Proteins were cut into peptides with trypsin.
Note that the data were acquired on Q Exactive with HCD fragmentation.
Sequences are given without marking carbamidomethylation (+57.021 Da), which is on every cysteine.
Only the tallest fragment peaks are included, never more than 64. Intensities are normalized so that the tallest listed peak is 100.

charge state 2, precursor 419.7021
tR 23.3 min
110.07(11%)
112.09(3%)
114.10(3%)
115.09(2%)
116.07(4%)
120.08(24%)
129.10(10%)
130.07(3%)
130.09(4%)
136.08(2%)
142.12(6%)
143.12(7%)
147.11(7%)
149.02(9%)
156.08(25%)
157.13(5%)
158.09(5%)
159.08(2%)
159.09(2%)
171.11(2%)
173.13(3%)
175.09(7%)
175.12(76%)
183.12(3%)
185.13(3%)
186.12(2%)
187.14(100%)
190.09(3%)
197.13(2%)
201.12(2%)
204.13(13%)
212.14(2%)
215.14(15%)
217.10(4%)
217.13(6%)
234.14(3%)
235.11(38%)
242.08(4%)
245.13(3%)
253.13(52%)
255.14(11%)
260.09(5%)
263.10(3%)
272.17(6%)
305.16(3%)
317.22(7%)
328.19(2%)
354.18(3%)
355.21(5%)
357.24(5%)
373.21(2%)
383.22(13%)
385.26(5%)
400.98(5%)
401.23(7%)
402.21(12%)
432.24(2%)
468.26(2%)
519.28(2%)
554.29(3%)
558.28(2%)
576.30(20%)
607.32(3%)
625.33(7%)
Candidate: DFGSDLGK - 95%
Mods: none
Formula: C36H55N9O14
Precursor mass error: +3.3 ppm
Intensity explained: 23%
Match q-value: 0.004
Neutral mass: 837.390 Da
Termini: one end was not made by the enzyme
Order not fixed by the main ion series: D1-F2, G3-S4
Annotation: 235.11 [a2], 120.08 [immonium F], 576.30 [y6], 204.13 [y2], 129.10 [y1-H2O], 317.22 [y3], 147.11 [y1], 260.09 [GSD internal], 130.09 [y1-NH3], 242.08 [GSD-H2O internal], 263.10 [b2], 432.24 [y4], 186.12 [y2-H2O], 558.28 [y6-H2O]